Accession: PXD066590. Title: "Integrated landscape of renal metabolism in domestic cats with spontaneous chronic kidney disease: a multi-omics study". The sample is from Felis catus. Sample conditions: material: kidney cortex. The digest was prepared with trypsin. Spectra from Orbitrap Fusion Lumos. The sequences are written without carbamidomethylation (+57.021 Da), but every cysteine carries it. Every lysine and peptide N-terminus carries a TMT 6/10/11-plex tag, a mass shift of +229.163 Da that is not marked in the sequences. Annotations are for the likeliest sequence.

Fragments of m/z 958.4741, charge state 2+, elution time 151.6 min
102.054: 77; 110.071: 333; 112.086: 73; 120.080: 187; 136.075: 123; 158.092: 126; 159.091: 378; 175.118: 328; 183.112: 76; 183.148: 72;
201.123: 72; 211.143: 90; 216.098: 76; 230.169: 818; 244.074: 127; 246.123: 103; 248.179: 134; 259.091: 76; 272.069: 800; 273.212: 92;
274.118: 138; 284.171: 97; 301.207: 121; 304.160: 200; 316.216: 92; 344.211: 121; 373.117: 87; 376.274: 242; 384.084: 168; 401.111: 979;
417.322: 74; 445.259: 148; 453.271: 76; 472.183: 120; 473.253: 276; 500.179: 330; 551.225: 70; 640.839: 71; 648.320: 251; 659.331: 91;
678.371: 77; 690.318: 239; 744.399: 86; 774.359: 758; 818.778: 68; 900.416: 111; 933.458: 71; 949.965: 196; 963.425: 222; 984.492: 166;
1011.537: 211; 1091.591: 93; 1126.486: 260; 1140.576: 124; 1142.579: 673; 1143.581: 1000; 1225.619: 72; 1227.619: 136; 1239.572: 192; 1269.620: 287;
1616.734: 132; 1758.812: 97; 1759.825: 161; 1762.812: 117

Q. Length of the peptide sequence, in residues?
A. A total of 13 residues.

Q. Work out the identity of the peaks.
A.
  102.054 imm E
  112.086 imm R-NH3
  158.092 y(1)-NH3
  159.091 imm W
  175.118 y(1)
  230.169 whole tag
  304.160 y(2)
  316.216 a(1)
  344.211 b(1)
  445.259 a(2)
  453.271 internal PIIE
  473.253 b(2)
  659.331 b(3)
  690.318 y(5)
  774.359 b(4)
  984.492 b(6)
  1142.579 y(9)

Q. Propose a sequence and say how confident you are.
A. NEWDPIIEWAEER
P(correct): 0.99

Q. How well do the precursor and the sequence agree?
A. Calculated m/z 958.4730 implies an error of +1.1 ppm.

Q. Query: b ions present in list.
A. b1, b2, b3, b4 and b6.

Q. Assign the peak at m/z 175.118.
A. The peak at m/z 175.118 is the ion y(1), which here means the last residue (R), charge 1+.